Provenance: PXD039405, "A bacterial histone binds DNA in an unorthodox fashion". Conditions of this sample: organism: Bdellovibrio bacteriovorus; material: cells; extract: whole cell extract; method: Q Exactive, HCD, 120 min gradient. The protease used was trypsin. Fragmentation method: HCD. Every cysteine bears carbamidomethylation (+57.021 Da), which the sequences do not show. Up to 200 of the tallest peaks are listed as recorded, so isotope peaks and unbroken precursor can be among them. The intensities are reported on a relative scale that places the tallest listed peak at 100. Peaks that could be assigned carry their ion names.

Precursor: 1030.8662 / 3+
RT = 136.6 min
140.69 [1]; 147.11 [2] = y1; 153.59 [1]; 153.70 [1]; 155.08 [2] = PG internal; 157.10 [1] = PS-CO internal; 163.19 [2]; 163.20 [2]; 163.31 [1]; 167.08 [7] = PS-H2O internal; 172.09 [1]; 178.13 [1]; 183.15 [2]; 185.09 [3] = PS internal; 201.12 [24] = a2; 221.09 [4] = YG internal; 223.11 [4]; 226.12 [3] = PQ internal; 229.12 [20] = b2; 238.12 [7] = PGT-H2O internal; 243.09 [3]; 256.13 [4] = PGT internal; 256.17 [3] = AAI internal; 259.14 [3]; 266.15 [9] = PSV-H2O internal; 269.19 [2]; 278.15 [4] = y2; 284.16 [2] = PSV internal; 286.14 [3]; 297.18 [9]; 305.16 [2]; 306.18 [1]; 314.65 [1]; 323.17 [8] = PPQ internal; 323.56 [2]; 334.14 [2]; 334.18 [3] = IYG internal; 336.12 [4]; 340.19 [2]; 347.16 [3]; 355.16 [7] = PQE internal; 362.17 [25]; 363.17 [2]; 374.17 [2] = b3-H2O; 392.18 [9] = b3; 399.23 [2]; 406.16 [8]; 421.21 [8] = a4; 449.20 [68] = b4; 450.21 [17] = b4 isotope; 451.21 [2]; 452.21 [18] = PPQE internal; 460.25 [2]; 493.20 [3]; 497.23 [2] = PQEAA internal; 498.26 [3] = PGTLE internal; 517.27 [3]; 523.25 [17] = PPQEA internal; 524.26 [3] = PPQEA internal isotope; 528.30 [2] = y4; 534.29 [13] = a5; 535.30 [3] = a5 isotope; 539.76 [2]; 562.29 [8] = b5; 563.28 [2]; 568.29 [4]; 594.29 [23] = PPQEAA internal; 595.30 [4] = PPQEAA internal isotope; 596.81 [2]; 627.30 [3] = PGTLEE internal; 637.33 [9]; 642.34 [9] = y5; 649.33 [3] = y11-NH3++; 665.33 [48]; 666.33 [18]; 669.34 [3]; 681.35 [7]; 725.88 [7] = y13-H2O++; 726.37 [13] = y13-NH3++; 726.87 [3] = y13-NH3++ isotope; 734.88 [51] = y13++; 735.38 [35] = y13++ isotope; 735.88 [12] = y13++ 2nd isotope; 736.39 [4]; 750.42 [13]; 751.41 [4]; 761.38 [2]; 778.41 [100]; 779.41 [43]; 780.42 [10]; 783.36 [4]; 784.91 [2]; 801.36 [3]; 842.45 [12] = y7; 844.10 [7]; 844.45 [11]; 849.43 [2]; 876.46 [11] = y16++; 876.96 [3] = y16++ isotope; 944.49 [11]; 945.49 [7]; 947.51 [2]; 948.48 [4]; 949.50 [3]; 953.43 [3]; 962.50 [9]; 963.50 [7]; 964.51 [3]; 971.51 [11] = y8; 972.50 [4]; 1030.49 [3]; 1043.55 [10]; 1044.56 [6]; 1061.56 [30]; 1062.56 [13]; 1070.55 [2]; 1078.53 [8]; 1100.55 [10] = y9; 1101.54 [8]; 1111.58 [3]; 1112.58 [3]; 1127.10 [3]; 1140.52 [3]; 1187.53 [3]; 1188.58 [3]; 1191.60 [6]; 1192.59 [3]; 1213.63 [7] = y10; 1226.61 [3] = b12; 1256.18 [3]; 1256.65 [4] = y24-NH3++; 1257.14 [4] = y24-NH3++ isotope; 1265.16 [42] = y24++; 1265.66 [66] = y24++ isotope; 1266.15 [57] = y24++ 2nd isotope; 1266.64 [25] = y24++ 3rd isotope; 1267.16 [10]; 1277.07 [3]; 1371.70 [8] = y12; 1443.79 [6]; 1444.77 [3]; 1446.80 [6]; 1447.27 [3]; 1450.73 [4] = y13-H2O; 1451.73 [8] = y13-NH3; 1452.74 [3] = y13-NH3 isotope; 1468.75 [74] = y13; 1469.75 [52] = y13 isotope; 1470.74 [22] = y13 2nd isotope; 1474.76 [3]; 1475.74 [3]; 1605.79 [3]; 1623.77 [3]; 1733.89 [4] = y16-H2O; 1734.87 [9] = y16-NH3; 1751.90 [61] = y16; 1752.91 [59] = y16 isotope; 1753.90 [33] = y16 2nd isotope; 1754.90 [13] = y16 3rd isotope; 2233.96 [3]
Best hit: DIYGLPPQEAAAIPSVPGTLEESLNHLMK
Match confidence: high
Also possible: none found
Mods: none | Elemental formula: C138H220N34O44S | Mass error: +0.8 ppm | Share of listed intensity explained: 63% | Bond coverage: 16 of 28 | From protein: Glutamine synthetase (B9G79_16980, A0A1Z3NCI2) | Location: 396-424 | Measured neutral mass: 3089.577 Da | Order taken from the database: D1-I2, P6-A12, P14-V16, G18-T19, S23-L24, H26-L27